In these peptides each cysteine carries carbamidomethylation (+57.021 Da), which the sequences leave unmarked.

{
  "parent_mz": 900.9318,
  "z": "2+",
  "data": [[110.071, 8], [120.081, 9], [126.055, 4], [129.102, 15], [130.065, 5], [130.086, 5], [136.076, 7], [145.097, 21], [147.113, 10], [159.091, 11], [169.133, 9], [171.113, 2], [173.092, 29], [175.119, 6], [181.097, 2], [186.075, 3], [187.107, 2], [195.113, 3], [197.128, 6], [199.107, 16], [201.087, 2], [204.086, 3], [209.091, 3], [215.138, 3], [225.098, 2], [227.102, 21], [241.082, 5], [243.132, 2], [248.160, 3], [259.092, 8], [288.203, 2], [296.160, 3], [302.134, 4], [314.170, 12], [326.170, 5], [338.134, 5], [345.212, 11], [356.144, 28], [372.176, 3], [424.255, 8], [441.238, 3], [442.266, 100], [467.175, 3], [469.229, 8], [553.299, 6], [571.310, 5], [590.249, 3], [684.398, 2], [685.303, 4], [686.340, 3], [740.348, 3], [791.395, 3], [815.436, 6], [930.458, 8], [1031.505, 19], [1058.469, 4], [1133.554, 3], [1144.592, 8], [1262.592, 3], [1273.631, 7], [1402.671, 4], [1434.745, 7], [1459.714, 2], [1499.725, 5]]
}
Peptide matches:
- TAEPEEITDMLEPPTK, probability 99%
Mods: none
Formula: C77H125N17O30S
Precursor mass error: -0.5 ppm
Explained intensity: 76%
Cleavages seen: 14 of 15
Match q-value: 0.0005
Measured neutral mass: 1799.849 Da
Assigned peaks: {"129.102": "y1-H2O", "130.086": "y1-NH3", "145.097": "a2", "147.113": "y1", "171.113": "int(PT-CO)", "173.092": "b2", "181.097": "int(PT-H2O)", "195.113": "int(PP)", "197.128": "int(IT-H2O)", "199.107": "int(PT)", "201.087": "int(AE)", "209.091": "int(EP-H2O)", "215.138": "int(IT)", "227.102": "int(EP)", "241.082": "int(EE-H2O)", "243.132": "int(EI)", "248.160": "y2", "259.092": "int(EE)", "296.160": "int(PPT)", "302.134": "b3", "338.134": "int(EPE-H2O)", "345.212": "y3", "356.144": "int(EPE)", "372.176": "int(EEI)", "424.255": "y4-H2O", "442.266": "y4", "469.229": "int(PEEI)", "553.299": "y5-H2O", "571.310": "y5", "684.398": "y6", "685.303": "int(PEEITD)", "815.436": "y7", "930.458": "y8", "1031.505": "y9", "1144.592": "y10", "1273.631": "y11", "1402.671": "y12", "1499.725": "y13"}

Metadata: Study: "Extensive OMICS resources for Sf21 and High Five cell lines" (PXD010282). The study covers Spodoptera frugiperda and Trichoplusia ni. Conditions of this sample: strain: Sf21; material: cells; extract: tryptic peptides, high pH reversed-phase prefractionated; method: MaxQuant Andromeda peak list, HCD FTMS. Digestion was done with trypsin. Where isotope peaks gave a fragment's charge, it was converted to its singly charged m/z.